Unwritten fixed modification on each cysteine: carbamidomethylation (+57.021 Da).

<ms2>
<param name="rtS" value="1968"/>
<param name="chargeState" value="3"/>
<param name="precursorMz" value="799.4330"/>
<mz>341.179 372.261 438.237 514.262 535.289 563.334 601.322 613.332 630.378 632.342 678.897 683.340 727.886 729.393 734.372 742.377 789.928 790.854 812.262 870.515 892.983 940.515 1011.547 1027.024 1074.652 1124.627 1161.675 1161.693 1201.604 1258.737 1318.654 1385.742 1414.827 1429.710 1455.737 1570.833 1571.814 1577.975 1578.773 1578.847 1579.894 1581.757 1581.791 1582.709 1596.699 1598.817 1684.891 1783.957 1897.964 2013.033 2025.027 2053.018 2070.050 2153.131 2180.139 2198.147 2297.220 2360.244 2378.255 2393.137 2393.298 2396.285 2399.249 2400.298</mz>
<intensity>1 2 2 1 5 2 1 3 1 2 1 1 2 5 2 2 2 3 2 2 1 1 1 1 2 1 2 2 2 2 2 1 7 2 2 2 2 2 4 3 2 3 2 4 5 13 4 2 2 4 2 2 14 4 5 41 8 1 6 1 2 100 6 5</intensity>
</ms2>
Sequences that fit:
1) VVKGNDVIDAIANTEKGANDKPK (firm)
Modified residues: none
Molecular formula: C102H174N30O36
Calculated monoisotopic mass: 2395.2707 Da
Error: +2.7 ppm
Bonds covered: 13 of 22
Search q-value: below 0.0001
Peak annotations:
mz,ion
2396.29,p
2198.15,y21
2070.05,y20
2297.22,y22
2180.14,y21-H2O
535.29,y10-H2O++
729.39,y7
1684.89,y16
2153.13,b21
2013.03,y19
613.33,b6
1783.96,y17
2025.03,b20
372.26,y3
1571.81,y15
2053.02,y20-NH3
1027.02,y20-NH3++
1011.55,b10
1124.63,b11
940.52,b9
1385.74,y13

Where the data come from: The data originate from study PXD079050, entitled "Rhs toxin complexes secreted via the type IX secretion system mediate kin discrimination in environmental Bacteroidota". The sample originates from Chryseobacterium nematophagum. Conditions of this sample: material: culture supernatant (secreted proteins); time: overnight culture; extract: TCA precipitation. For digestion, trypsin was used. Instrument of acquisition: timsTOF HT.